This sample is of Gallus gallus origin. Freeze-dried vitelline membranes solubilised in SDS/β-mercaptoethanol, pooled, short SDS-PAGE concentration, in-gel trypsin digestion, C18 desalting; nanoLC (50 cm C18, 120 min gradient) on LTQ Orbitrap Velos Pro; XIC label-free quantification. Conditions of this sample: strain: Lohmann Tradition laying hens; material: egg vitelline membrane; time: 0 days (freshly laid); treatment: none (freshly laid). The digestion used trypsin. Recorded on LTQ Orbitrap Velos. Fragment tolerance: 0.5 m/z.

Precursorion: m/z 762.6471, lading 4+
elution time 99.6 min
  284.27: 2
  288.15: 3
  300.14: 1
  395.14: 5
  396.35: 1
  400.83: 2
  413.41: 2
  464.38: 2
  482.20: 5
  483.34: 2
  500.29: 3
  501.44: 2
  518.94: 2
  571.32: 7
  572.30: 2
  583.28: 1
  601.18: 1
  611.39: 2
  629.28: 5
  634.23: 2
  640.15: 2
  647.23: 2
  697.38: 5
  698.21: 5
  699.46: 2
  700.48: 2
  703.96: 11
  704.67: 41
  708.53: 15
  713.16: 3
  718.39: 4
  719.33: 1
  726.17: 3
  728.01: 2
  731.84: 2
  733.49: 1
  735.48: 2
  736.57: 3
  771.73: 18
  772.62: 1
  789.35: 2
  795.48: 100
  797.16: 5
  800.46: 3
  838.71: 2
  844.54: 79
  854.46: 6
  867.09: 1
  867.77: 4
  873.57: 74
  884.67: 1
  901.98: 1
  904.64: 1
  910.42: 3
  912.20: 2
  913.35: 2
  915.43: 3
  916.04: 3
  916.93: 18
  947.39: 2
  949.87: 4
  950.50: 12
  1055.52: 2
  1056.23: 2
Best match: EATESFASDPITYRPVAIALDTKGPEIR (0.90)
Mods: none
Molecular formula: C135H215N35O45
Calculated monoisotopic mass: 3046.5611 Da
Precursor mass error: -0.6 ppm
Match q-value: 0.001
Precursor neutral mass: 3046.559 Da
Order not shown by the fragments: E1-E4, S8-I11, T12-L20, T22-K23, G24-E26, I27-R28
Peak assignments:
y(2)+: 288.15
b(5)-H2O+: 500.29
y(5)+: 571.32
y(5)+ M+1: 572.30
b(7)-H2O+: 718.39
b(7)-H2O+ M+1: 719.33
y(21)+++: 771.73
y(22)+++: 795.48
y(7)+: 800.46
y(23)+++: 844.54
y(24)+++: 873.57
y(8)+: 915.43
y(17)++: 950.50